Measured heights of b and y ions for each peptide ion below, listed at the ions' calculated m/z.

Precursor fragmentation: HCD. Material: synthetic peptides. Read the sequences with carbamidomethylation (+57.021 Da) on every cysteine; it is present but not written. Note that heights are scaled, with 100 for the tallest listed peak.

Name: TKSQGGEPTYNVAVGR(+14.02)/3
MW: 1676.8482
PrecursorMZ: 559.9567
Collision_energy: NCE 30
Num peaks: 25
189.135 5 y1
230.150 8 b2
246.156 13 y2
317.182 2 b3
345.224 30 y3
393.193 2 b8++
416.262 100 y4
443.717 2 b9++
445.241 3 b4
495.772 9 y9++
515.330 32 y5
525.249 2 b10++
559.283 4 b6
560.293 6 y10++
582.270 5 b11++
629.373 50 y6
631.804 4 b12++
688.326 25 b7
785.379 2 b8
792.436 17 y7
886.427 18 b9
893.484 5 y8
990.537 3 y9
1049.490 6 b10
1163.533 9 b11

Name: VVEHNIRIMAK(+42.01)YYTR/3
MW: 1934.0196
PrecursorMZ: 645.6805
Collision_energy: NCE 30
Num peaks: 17
175.119 10 y1
199.144 15 b2
424.741 2 b7++
439.230 7 y3
465.246 1 b4
481.283 6 b8++
602.293 8 y4
622.334 10 y9++
667.374 3 b11++
678.876 10 y10++
735.898 41 y11++
748.906 2 b12++
772.399 2 y5
804.427 48 y12++
843.436 7 y6
868.949 100 y13++
918.483 18 y14++

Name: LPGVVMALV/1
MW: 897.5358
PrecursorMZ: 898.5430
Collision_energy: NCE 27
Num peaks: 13
211.144 2 b2
231.170 2 y2
268.166 2 b3
302.207 1 y3
367.234 17 b4
433.248 2 y4
466.302 38 b5
532.316 4 y5
597.343 30 b6
668.380 100 b7
688.406 1 y7
781.464 66 b8
785.459 12 y8

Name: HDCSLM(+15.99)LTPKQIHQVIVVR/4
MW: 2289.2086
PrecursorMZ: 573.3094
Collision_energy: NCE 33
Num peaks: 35
175.119 29 y1
253.093 22 b2
274.187 10 y2
307.124 3 b5++
357.237 3 y6++
373.256 21 y3
380.641 35 b6++
413.124 3 b3
425.767 13 y7++
439.610 11 y11+++
486.340 54 y4
487.707 13 b8++
500.156 27 b4
526.590 3 b13+++
546.338 8 y9++
569.276 22 b14+++
585.408 52 y5
602.299 6 b15+++
610.385 19 y10++
613.240 44 b5
658.912 100 y11++
664.310 11 b11++
709.436 22 y12++
713.467 54 y6
720.852 11 b12++
760.275 41 b6
765.978 8 y13++
789.382 16 b13++
839.495 3 y14++
850.526 32 y7
873.359 14 b7
963.610 16 y8
974.407 8 b8
1091.668 16 y9
1199.555 3 b10

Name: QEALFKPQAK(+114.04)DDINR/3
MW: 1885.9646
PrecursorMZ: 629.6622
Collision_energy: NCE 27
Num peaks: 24
175.119 4 y1
258.108 15 b2
289.162 3 y2
329.146 8 b3
402.246 13 y3
437.723 7 y6++
442.230 1 b4
473.241 4 y7++
517.273 13 y4
537.270 1 y8++
585.797 83 y9++
589.298 1 b5
632.300 28 y5
649.844 62 y10++
723.378 100 y11++
779.920 33 y12++
814.446 4 b7
815.439 82 y13++
874.438 10 y6
879.960 14 y14++
945.475 14 y7
1013.541 5 b9
1073.533 4 y8
1170.586 41 y9

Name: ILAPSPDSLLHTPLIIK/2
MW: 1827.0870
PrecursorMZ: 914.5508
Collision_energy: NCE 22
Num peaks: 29
147.113 2 y1
227.175 8 b2
260.197 4 y2
298.213 7 b3
482.297 3 b5
583.418 6 y5
673.906 5 y12++
684.465 3 y6
694.377 2 b7
717.422 1 y13++
728.414 2 b14++
765.948 100 y14++
784.956 6 b15++
801.467 50 y15++
821.524 4 y7
841.498 6 b16++
858.009 4 y16++
894.493 2 b9
934.608 2 y8
1007.577 2 b10
1134.724 2 y10
1144.636 3 b11
1245.684 4 b12
1346.804 6 y12
1433.836 2 y13
1530.889 8 y14
1568.905 3 b15
1601.926 1 y15
1681.989 1 b16

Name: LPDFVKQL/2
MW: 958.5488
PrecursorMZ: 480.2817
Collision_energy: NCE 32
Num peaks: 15
132.102 11 y1
211.144 10 b2
260.160 12 y2
326.171 5 b3
388.255 32 y3
414.734 6 b7++
423.740 100 y7++
473.239 5 b4
487.324 11 y4
572.308 7 b5
634.392 17 y5
700.403 5 b6
749.419 29 y6
828.461 3 b7
846.472 19 y7

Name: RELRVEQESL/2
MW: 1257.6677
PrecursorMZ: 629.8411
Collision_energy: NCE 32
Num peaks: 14
132.102 22 y1
219.134 39 y2
286.151 28 b2
327.706 6 b5++
392.227 72 b6++
399.235 6 b3
456.257 22 b7++
520.778 100 b8++
555.336 6 b4
564.294 61 b9++
783.447 11 b6
860.447 11 y7
973.531 44 y8
1102.574 28 y9

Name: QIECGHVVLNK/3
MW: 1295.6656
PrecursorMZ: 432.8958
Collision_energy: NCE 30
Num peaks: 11
147.113 100 y1
261.156 47 y2
355.221 24 y6++
374.240 42 y3
383.732 42 y7++
463.747 62 y8++
473.308 47 y4
528.269 31 y9++
572.377 40 y5
709.436 7 y6
766.457 13 y7

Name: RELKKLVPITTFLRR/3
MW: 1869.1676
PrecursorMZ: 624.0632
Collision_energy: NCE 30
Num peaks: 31
166.114 29 y2++
175.119 64 y1
286.151 3 b2
328.216 9 b5++
331.220 4 y2
384.758 16 b6++
397.238 4 y6++
399.235 3 b3
434.292 70 b7++
444.304 3 y3
482.819 14 b8++
502.306 100 y8++
527.330 7 b4
539.361 11 b9++
551.840 11 y9++
589.885 4 b10++
591.373 6 y4
608.382 6 y10++
640.408 3 b11++
655.425 9 b5
672.430 9 y11++
692.420 9 y5
736.477 4 y12++
768.509 11 b6
793.019 7 y13++
793.468 17 y6
848.535 33 b14++
857.541 24 y14++
867.577 36 b7
906.552 11 y7
1003.605 27 y8